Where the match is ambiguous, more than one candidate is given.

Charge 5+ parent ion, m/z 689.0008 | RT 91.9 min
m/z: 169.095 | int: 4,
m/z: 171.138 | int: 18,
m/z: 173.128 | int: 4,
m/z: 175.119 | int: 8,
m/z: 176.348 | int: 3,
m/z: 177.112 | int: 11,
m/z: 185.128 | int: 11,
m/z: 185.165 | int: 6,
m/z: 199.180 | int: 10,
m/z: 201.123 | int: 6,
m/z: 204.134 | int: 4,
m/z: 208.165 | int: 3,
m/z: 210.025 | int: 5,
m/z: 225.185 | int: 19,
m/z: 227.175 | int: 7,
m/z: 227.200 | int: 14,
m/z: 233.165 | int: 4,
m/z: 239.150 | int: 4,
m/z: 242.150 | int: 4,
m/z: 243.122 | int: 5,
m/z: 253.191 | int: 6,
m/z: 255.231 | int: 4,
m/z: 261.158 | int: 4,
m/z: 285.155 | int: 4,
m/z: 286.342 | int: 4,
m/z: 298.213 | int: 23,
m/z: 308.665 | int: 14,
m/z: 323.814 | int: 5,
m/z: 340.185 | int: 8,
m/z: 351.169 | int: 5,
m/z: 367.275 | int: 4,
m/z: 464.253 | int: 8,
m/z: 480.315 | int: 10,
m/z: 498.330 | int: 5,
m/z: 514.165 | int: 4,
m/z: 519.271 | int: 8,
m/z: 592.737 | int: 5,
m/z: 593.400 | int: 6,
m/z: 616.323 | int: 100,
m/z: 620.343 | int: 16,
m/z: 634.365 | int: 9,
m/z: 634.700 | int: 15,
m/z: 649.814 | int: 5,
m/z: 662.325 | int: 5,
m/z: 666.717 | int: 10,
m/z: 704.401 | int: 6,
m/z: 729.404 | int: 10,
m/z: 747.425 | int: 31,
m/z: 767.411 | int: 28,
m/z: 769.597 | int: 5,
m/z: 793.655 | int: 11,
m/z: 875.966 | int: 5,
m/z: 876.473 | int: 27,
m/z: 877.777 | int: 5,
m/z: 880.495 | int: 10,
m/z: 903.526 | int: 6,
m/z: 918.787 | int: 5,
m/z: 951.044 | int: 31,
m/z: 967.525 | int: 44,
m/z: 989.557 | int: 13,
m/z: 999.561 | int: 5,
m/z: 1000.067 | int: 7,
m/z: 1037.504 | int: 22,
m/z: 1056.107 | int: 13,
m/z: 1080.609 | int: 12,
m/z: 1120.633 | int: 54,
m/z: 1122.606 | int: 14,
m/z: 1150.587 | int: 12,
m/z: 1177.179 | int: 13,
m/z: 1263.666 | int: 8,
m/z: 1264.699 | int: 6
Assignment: LIEQKKAQLVVIAHDVDPLELVLFLPALC(+57.02)R [fairly high, 90%]
Modified residues: carbamidomethylation on C29 | Precursor mass error: +1.4 ppm | Share of listed intensity explained: 47% | Protein's organism: Drosophila melanogaster | Measured neutral mass: 3439.968 Da
Peak labels:
y5 616.323
b20++ 1120.633
b17++ 951.044
b20+++ 747.425
y7 876.473
b17+++ isotope 634.700
y5++ 308.665
b21++ 1177.179
b19++ 1056.107
y8 989.557
b18+++ 666.717
a2 199.180
y6 729.404
b17+++ 634.365
internal-PLE 340.185
y4 519.271
y1 175.119
b2 227.175
internal-LF-CO 233.165
internal-QL 242.150
internal-LF 261.158
internal-PA 169.095
Probable co-eluting peptide: LALLSLFGVLM(+15.99)GK, 2+, precursor 689.41. Ions: b2 185.128, y2 204.134, b3 298.213, y3 351.169, y4 464.253, b5 498.330, y6 620.343, y7 767.411, y8 880.495, y9 967.525, y10 1080.609

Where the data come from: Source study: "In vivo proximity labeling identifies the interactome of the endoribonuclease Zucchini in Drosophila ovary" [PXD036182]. Sample from Drosophila melanogaster. The enzyme used for digestion was trypsin. Instrument: Orbitrap Eclipse, HCD.